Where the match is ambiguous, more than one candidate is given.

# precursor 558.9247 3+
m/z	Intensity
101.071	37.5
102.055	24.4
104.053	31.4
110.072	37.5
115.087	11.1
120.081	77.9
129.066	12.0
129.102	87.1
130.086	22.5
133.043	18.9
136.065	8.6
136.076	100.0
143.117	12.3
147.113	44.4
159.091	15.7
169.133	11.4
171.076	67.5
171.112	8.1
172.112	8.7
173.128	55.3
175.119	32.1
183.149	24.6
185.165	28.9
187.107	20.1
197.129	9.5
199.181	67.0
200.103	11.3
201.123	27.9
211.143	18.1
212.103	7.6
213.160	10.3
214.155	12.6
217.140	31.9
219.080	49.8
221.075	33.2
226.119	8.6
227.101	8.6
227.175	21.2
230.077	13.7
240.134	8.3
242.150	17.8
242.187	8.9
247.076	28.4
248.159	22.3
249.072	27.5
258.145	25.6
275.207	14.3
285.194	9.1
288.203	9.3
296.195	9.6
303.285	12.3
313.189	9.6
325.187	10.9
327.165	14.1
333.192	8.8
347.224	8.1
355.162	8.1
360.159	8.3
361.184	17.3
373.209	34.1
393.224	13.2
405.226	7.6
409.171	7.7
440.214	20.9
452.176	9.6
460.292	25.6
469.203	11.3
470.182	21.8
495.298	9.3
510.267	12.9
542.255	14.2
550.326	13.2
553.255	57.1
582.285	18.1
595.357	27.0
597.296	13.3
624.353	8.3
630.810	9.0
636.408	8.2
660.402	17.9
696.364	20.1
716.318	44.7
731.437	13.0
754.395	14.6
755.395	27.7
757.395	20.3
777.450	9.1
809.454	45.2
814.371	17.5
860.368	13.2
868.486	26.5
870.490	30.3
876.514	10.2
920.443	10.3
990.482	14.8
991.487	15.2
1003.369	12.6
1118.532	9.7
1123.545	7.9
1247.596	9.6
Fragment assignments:
| m/z | ion |
|---|---|
| 175.12 | y1 |
| 393.22 | y3 |
| 553.26 | y4 |
| 716.32 | y5 |
| 212.10 | b2 |
| 469.20 | b4 |
| 582.29 | b5 |
| 860.37 | b7 |
| 452.18 | b4-NH3 |
| 101.07 | immonium Q |
| 102.06 | immonium E |
| 120.08 | immonium F |
| 133.04 | immonium C(cam) |
| 136.08 | immonium Y |
Best hit: NPQELYDVYC(+57.02)FAR
Estimated confidence: very high
Modifications: carbamidomethylation on C10
Calculated mass: 1673.7508 Da
Mass error: +0.9 ppm
Matched intensity: 22%
Bond coverage: 8 of 12
Organism: Homo sapiens

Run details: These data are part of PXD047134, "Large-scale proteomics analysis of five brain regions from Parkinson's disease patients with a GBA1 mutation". The specimen is from Homo sapiens. Sample details: material: brain tissue; clinical group: control. The peptides come from proteins digested with trypsin. The instrument in this experiment was Q Exactive HF; ions were fragmented by HCD.